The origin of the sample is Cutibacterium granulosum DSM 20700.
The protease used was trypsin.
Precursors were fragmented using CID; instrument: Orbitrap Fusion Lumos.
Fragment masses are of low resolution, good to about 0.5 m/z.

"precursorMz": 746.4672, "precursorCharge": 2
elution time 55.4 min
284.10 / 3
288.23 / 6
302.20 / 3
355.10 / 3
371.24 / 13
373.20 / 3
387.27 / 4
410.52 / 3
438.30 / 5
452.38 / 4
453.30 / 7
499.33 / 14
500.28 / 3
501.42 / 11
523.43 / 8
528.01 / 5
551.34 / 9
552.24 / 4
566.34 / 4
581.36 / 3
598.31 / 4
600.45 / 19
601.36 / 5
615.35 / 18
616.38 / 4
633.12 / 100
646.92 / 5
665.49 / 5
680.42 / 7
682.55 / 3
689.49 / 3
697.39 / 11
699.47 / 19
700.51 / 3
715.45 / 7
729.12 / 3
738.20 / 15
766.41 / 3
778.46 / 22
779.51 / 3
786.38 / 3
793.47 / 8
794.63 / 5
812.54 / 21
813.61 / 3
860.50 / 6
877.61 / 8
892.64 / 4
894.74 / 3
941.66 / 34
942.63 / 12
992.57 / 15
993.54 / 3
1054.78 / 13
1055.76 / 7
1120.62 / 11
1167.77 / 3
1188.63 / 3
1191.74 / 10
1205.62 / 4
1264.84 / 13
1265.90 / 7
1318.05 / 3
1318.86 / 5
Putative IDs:
1. AGVPLIEIVTKPVR 0.99
Error: +0.9 ppm
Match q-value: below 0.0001
Protein's organism: Cutibacterium granulosum
Order not fixed by the main ion series: A1-V3, P12-R14
Annotation:
284.10 / 3 [?]
288.23 / 6 [?]
302.20 / 3 [?]
355.10 / 3 [?]
371.24 / 13 [y3]
373.20 / 3 [?]
387.27 / 4 [?]
410.52 / 3 [?]
438.30 / 5 [b5]
452.38 / 4 [?]
453.30 / 7 [?]
499.33 / 14 [y4]
500.28 / 3 [y4 isotope]
501.42 / 11 [?]
523.43 / 8 [a6]
528.01 / 5 [y9^2]
551.34 / 9 [b6]
552.24 / 4 [b6 isotope]
566.34 / 4 [?]
581.36 / 3 [?]
598.31 / 4 [?]
600.45 / 19 [y5]
601.36 / 5 [y5 isotope]
615.35 / 18 [?]
616.38 / 4 [?]
633.12 / 100 [y11^2]
646.92 / 5 [?]
665.49 / 5 [?]
680.42 / 7 [b7]
682.55 / 3 [?]
689.49 / 3 [?]
697.39 / 11 [?]
699.47 / 19 [y6]
700.51 / 3 [y6 isotope]
715.45 / 7 [?]
729.12 / 3 [?]
738.20 / 15 [?]
766.41 / 3 [?]
778.46 / 22 [?]
779.51 / 3 [?]
786.38 / 3 [?]
793.47 / 8 [b8]
794.63 / 5 [?]
812.54 / 21 [y7]
813.61 / 3 [y7 isotope]
860.50 / 6 [?]
877.61 / 8 [?]
892.64 / 4 [b9]
894.74 / 3 [?]
941.66 / 34 [y8]
942.63 / 12 [y8 isotope]
992.57 / 15 [?]
993.54 / 3 [?]
1054.78 / 13 [y9]
1055.76 / 7 [y9 isotope]
1120.62 / 11 [?]
1167.77 / 3 [y10]
1188.63 / 3 [?]
1191.74 / 10 [?]
1205.62 / 4 [?]
1264.84 / 13 [y11]
1265.90 / 7 [y11 isotope]
1318.05 / 3 [?]
1318.86 / 5 [?]